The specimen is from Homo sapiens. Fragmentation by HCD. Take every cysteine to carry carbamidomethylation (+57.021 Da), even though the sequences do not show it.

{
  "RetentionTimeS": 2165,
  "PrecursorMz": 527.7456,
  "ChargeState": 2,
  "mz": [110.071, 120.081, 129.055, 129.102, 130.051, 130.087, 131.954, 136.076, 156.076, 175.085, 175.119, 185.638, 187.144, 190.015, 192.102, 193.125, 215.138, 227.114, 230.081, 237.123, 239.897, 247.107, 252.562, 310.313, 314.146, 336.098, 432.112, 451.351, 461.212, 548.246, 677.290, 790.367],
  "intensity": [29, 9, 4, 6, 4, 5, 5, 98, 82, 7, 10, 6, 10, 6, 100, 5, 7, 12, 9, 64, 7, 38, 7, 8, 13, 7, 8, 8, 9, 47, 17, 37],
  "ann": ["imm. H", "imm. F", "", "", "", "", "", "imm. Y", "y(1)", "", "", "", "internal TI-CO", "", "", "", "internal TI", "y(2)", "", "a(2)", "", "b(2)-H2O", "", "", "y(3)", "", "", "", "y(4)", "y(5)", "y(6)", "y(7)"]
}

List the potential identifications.
- YTIESFSAH (prob. 0.99)

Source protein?
Multimerin-1 (MMRN1, Q13201), residues 1149 to 1157.

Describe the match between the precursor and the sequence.
Calculation gives m/z 527.7456, hence an error of -0.1 ppm.

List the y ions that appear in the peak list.
y1, y2, y3, y4, y5, y6 and y7.